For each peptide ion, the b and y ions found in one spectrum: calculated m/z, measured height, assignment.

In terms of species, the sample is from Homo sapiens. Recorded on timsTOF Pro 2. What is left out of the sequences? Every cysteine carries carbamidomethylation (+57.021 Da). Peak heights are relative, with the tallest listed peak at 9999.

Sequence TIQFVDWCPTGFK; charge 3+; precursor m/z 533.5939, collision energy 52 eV
-----
215.139 <8285> "b2"
294.181 <3288> "y2"
343.198 <8149> "b3"
351.203 <3972> "y3"
452.250 <9862> "y4"
490.266 <4314> "b4"
549.303 <9999> "y5"
704.361 <2876> "b6"
709.334 <1506> "y6"
1010.440 <1644> "y8"
-----

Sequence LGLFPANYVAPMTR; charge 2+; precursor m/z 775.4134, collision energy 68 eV
-----
171.113 <6904> "b2"
284.197 <5161> "b3"
431.265 <8173> "b4"
504.260 <4760> "y4"
575.297 <1031> "y5"
674.365 <7299> "y6"
837.429 <3650> "y7"
876.461 <4284> "b8"
951.472 <1904> "y8"
975.530 <2619> "b9"
1022.509 <3650> "y9"
1119.562 <9999> "y10"
1266.630 <2856> "y11"
1436.735 <3808> "y13"
-----

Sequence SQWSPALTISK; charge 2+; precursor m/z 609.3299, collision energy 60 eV
-----
216.098 <8412> "b2"
234.145 <5239> "y2"
347.229 <5712> "y3"
402.177 <4919> "b3"
448.277 <8808> "y4"
561.361 <9999> "y5"
586.262 <3174> "b5"
632.398 <3491> "y6"
729.451 <3332> "y7"
816.483 <8017> "y8"
1002.562 <2221> "y9"
1071.547 <1825> "b10"
-----

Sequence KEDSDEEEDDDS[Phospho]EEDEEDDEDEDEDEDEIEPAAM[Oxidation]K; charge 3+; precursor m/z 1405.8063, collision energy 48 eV
-----
294.148 <2761> "y2"
365.185 <1628> "y3"
373.172 <2671> "b3"
436.222 <1765> "y4"
533.275 <9999> "y5"
575.231 <3122> "b5"
662.318 <4389> "y6"
704.273 <2036> "b6"
737.722 <3845> "b12^2"
775.402 <4480> "y7"
818.830 <2895> "y14^2"
833.316 <3076> "b7"
904.444 <4887> "y8"
962.359 <1628> "b8"
1019.471 <1357> "y9"
1077.385 <1493> "b9"
1120.413 <2307> "y19^2"
1148.514 <2126> "y10"
1192.412 <1946> "b10"
1263.541 <2307> "y11"
1290.383 <2171> "b21^2"
1306.969 <1855> "y22^2"
1307.439 <1357> "b11"
1392.583 <2171> "y12"
1476.939 <1628> "b24^2"
1507.610 <5429> "y13"
1534.452 <2578> "b25^2"
1636.653 <2262> "y14"
1656.487 <3257> "b27^2"
1732.523 <1720> "b14"
1751.680 <1041> "y15"
1842.072 <3755> "b30^2"
1847.550 <814> "b15"
1878.608 <2398> "y31^2"
1976.592 <2262> "b16"
1995.750 <1267> "y17"
-----

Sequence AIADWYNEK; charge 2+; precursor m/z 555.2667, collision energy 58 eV
-----
185.128 <8705> "b2"
276.155 <7294> "y2"
390.198 <6235> "y3"
553.262 <9999> "y4"
739.341 <2235> "y5"
854.368 <4470> "y6"
925.405 <5175> "y7"
-----

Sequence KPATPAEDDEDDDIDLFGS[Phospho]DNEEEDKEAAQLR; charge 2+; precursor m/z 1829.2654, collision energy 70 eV
-----
495.293 <9125> "b5"
558.336 <9999> "y5"
687.378 <3249> "y6"
695.372 <7250> "b7"
810.399 <6747> "b8"
815.473 <6000> "y7"
925.426 <6249> "b9"
930.500 <5248> "y8"
1054.469 <5873> "b10"
1059.543 <4875> "y9"
1169.496 <6249> "b11"
1188.585 <6874> "y10"
1284.523 <6122> "b12"
1317.628 <4375> "y11"
1399.550 <3999> "b13"
1431.671 <5624> "y12"
1627.661 <1250> "b15"
1740.745 <6249> "b16"
1770.718 <1250> "y15"
1917.786 <2375> "y16"
-----

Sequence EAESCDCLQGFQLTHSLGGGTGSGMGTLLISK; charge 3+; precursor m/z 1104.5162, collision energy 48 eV
-----
147.113 <3693> "y1"
201.087 <9999> "b2"
234.145 <6347> "y2"
330.130 <760> "b3"
347.229 <2093> "y3"
366.237 <1186> "y7^2"
417.162 <133> "b4"
460.313 <1280> "y4"
573.397 <2839> "y5"
577.192 <920> "b5"
668.350 <413> "y15^2"
674.445 <1040> "y6"
692.219 <1093> "b6"
731.466 <2333> "y7"
768.409 <120> "y17^2"
836.938 <253> "y18^2"
852.250 <440> "b7"
862.507 <1133> "y8"
887.462 <547> "y19^2"
919.528 <1733> "y9"
965.334 <467> "b8"
1006.560 <1027> "y10"
1063.582 <773> "y11"
1074.460 <573> "b20^2"
1081.567 <1080> "y22^2"
1093.392 <293> "b9"
1110.078 <814> "y23^2"
1150.414 <640> "b10"
1164.629 <760> "y12"
1174.107 <533> "y24^2"
1221.651 <826> "y13"
1278.672 <507> "y14"
1291.041 <267> "b25^2"
1297.482 <387> "b11"
1335.694 <1147> "y15"
1368.178 <800> "y27^2"
1425.541 <320> "b12"
1448.193 <627> "y28^2"
1448.778 <1173> "y16"
1491.710 <467> "y29^2"
1535.810 <773> "y17"
1538.625 <400> "b13"
1591.749 <520> "y31^2"
1672.869 <693> "y18"
1773.916 <640> "y19"
1776.732 <560> "b15"
1887.000 <253> "y20"
1976.848 <120> "b17"
-----

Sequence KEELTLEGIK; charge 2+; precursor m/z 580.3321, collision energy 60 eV
-----
258.145 <7153> "b2"
260.197 <5122> "y2"
317.218 <6342> "y3"
387.187 <5122> "b3"
446.261 <7802> "y4"
500.271 <4472> "b4"
559.345 <4714> "y5"
601.319 <6503> "b5"
660.393 <9999> "y6"
714.403 <5122> "b6"
773.477 <7885> "y7"
900.467 <5771> "b8"
902.519 <4877> "y8"
1013.551 <732> "b9"
1031.562 <4797> "y9"
-----

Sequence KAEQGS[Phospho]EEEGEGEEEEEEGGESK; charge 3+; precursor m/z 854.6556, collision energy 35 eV
-----
147.113 <9999> "y1"
200.139 <1817> "b2"
234.145 <2693> "y2"
329.182 <1549> "b3"
363.187 <707> "y3"
420.209 <2593> "y4"
457.241 <1953> "b4"
477.230 <3772> "y5"
514.262 <2424> "b5"
534.698 <2323> "b9^2"
561.725 <2861> "y10^2"
606.273 <3232> "y6"
681.260 <2390> "b6"
735.316 <4243> "y7"
810.303 <1919> "b7"
812.311 <1784> "y15^2"
864.358 <3366> "y8"
914.326 <1145> "b16^2"
939.346 <1717> "b8"
941.353 <640> "y17^2"
993.401 <3737> "y9"
1068.388 <1515> "b9"
1122.443 <3332> "y10"
1125.410 <741> "b10"
1251.486 <1683> "y11"
1254.452 <1010> "b11"
1308.507 <2154> "y12"
1311.474 <1145> "b12"
1440.516 <673> "b13"
1494.571 <1515> "y14"
1569.559 <1413> "b14"
-----

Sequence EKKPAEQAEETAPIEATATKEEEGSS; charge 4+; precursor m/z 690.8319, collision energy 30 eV
-----
106.050 <9608> "y1"
193.082 <9999> "y2"
250.103 <9740> "y3"
765.326 <7143> "y7"
866.374 <2337> "y8"
882.468 <9481> "b8"
937.411 <8183> "y9"
1312.638 <1169> "b12"
-----

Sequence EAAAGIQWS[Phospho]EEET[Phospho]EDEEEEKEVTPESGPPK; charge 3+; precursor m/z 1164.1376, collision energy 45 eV
-----
171.113 <2888> "y3^2"
201.087 <5610> "b2"
272.124 <4111> "b3"
341.218 <5000> "y3"
343.161 <4834> "b4"
398.240 <4221> "y4"
400.183 <4777> "b5"
485.272 <4055> "y5"
513.267 <2389> "b6"
584.814 <3723> "y11^2"
614.314 <1888> "y6"
641.325 <3667> "b7"
649.335 <2500> "y12^2"
711.367 <9999> "y7"
812.415 <4721> "y8"
827.405 <4834> "b8"
842.899 <3610> "y15^2"
911.483 <5497> "y9"
964.934 <3110> "y17^2"
994.403 <2612> "b9"
1040.526 <3056> "y10"
1119.962 <2666> "y19^2"
1123.446 <3723> "b10"
1168.621 <3723> "y11"
1184.484 <1166> "y20^2"
1249.005 <2278> "y21^2"
1297.663 <500> "y12"
1381.531 <2944> "b12"
1425.544 <2666> "y23^2"
1426.706 <1888> "y13"
1555.749 <833> "y14"
1684.791 <2944> "y15"
1691.587 <500> "b14"
1799.818 <666> "y16"
1928.861 <1500> "y17"
-----

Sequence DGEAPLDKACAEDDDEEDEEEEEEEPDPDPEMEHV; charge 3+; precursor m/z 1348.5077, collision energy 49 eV
-----
173.056 <2912> "b2"
255.145 <3252> "y2"
302.098 <2815> "b3"
373.135 <437> "b4"
384.188 <2330> "y3"
470.188 <2815> "b5"
477.205 <4370> "y8^2"
515.228 <2427> "y4"
534.719 <4416> "y9^2"
583.245 <4126> "y10^2"
583.272 <2912> "b6"
644.271 <1068> "y5"
698.299 <2136> "b7"
741.324 <7621> "y6"
744.301 <2379> "b14^2"
826.394 <3203> "b8"
841.330 <3786> "y14^2"
856.351 <2038> "y7"
866.336 <3640> "b16^2"
897.431 <3108> "b9"
953.403 <9999> "y8"
988.371 <3154> "b18^2"
1052.892 <1505> "b19^2"
1057.462 <4028> "b10"
1068.430 <2185> "y9"
1128.499 <2717> "b11"
1165.483 <6650> "y10"
1181.935 <4126> "b21^2"
1246.456 <2330> "b22^2"
1257.542 <2475> "b12"
1294.526 <2815> "y11"
1310.977 <3059> "b23^2"
1372.568 <437> "b13"
1375.499 <1311> "b24^2"
1423.568 <1505> "y12"
1487.595 <2717> "b14"
1488.546 <2087> "b26^2"
1552.611 <1505> "y13"
1602.622 <485> "b15"
1673.612 <2330> "y28^2"
1681.653 <437> "y14"
1731.665 <2185> "b16"
1810.696 <2717> "y15"
1860.708 <1019> "b17"
1939.739 <2281> "y16"
1975.734 <1359> "b18"
-----